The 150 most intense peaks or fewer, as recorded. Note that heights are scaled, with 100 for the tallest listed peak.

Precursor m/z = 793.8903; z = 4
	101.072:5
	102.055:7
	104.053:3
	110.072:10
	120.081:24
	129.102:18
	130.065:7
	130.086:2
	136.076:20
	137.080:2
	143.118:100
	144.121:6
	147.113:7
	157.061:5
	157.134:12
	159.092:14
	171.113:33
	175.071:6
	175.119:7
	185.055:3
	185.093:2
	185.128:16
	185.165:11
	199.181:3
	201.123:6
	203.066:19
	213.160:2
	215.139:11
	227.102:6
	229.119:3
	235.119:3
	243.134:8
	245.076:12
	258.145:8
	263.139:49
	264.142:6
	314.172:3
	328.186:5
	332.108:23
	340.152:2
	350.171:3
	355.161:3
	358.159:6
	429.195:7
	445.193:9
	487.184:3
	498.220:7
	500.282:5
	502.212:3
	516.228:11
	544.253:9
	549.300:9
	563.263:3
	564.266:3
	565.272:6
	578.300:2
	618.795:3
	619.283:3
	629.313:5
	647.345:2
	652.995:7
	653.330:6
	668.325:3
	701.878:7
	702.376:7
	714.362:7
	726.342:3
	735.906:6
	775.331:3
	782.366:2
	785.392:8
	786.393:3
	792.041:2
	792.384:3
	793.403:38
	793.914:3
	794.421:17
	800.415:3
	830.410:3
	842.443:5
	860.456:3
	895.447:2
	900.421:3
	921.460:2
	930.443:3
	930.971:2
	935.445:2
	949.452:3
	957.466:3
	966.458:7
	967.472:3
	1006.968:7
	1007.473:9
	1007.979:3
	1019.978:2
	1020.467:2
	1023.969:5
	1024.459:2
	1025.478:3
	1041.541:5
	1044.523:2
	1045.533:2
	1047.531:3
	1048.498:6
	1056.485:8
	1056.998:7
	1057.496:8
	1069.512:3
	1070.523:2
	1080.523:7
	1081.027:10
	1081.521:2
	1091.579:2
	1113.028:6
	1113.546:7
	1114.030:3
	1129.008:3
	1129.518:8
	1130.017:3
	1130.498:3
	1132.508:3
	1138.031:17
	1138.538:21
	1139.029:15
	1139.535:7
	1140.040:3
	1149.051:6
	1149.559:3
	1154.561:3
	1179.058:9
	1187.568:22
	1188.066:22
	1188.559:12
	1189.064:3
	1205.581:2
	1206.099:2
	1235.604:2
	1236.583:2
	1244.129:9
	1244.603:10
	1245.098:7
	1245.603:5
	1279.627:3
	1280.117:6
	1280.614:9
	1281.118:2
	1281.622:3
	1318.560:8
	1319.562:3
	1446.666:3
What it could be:
1) GLSDELALVDLDEDKLKGETMDLQHGSPF - 99%
PTMs: none; Theoretical neutral mass: 3171.5282 Da; Bond coverage: 18 of 28; Protein: L-lactate dehydrogenase A-like 6B (LDHAL6B, Q9BYZ2); Protein positions: 92-120; Order taken from the database: G1-L2, D4-E5, A7-L8, E13-L16, G18-E19, L23-Q24, H25-G26, P28-F29
Annotated peaks:
263.139,y2
350.171,y3
544.253,y5
785.392,y7
900.421,y8
516.228,y9^2
1132.508,y10
1318.560,y12
1446.666,y13
966.458,y17^2
1023.969,y18^2
1080.523,y19^2
1138.031,y20^2
1187.568,y21^2
792.041,y21^3
1279.627,y23^2
171.113,b2
258.145,b3
502.212,b5
957.466,y17-18^2
1129.008,y20-18^2
1129.518,y20-17^2
1179.058,y21-17^2
1235.604,y22-17^2
355.161,b4-18
668.325,b7-18
143.118,a2
157.134,internal-LA-28
175.071,internal-SD-28
185.055,internal-SD-18
185.093,internal-SP
185.128,internal-LA
185.165,internal-LV-28
201.123,internal-LS
203.066,internal-SD
213.160,internal-LV
215.139,internal-EL-28
229.119,internal-DL
243.134,internal-EL
245.076,internal-DE
314.172,internal-ELA
328.186,internal-LVD
332.108,internal-SDE
340.152,internal-DEL-18
358.159,internal-DEL
429.195,internal-DELA
445.193,internal-LSDE
101.072,immonium Q
102.055,immonium E
104.053,immonium M
110.072,immonium H
120.081,immonium F
144.121,a2 isotope
264.142,y2 isotope
786.393,y7 isotope
1081.027,y19^2 isotope
1081.521,y19^2 2nd isotope
1130.017,y20-17^2 isotope
1138.538,y20^2 isotope
1188.066,y21^2 isotope
1188.559,y21^2 2nd isotope
1189.064,y21^2 3rd isotope
1319.562,y12 isotope

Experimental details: Biological source: Homo sapiens. The sample: material: ejaculated spermatozoa. Fragmented using HCD.